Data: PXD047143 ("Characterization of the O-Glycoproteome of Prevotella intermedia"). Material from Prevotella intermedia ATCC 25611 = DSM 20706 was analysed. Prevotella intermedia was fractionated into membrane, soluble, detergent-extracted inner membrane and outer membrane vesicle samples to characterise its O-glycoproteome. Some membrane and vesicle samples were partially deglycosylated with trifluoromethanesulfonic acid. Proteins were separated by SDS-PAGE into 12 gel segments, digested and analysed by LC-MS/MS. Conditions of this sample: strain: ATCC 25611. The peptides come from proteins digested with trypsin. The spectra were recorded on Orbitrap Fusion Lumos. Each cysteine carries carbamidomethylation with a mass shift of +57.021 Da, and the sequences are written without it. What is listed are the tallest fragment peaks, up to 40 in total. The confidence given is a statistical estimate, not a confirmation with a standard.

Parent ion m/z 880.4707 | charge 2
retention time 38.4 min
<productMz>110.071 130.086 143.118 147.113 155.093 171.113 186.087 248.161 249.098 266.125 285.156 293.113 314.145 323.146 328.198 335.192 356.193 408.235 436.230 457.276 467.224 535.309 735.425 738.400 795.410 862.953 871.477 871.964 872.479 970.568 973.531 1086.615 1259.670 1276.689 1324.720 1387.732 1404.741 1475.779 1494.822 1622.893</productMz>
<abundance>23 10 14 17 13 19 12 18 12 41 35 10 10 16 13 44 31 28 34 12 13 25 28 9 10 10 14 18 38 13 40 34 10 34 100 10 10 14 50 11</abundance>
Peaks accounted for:
- 147.113: y1 +K
- 248.161: y2 +T
- 335.192: y3 +S
- 535.309: y5 +SI
- 735.425: y7 +SL
- 872.479: y8 +H
- 973.531: y9 +T
- 1086.615: y10 +L
- 1276.689: y11 +W[Trp->Kynurenin]
- 1404.741: y12 +Q
- 1475.779: y13 +A
- 738.400: y13++
- 795.410: y14++ +N
- 171.113: b2 +GL
- 285.156: b3 +N
- 356.193: b4 +A
- 130.086: y1-NH3
- 1259.670: y11-NH3
- 1387.732: y12-NH3
- 467.224: b5-NH3
- 143.118: a2
- 328.198: a4
- 871.964: precursor-NH3++
- 186.087: NA internal
- 314.145: NAQ internal
- 110.071: Imm-H
Top candidate: GLNAQW[Trp->Kynurenin]LTHSLSISTK
Conf.: strong, 90%
Other possibilities: none
Modified residues: oxidation to kynurenine on W6; Chemical formula: C77H126N22O25; Bonds covered: 12 of 15; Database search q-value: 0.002; Precursor neutral mass: 1758.927 Da; Residues whose order the peaks leave open: G1-L2, S10-L11, S12-I13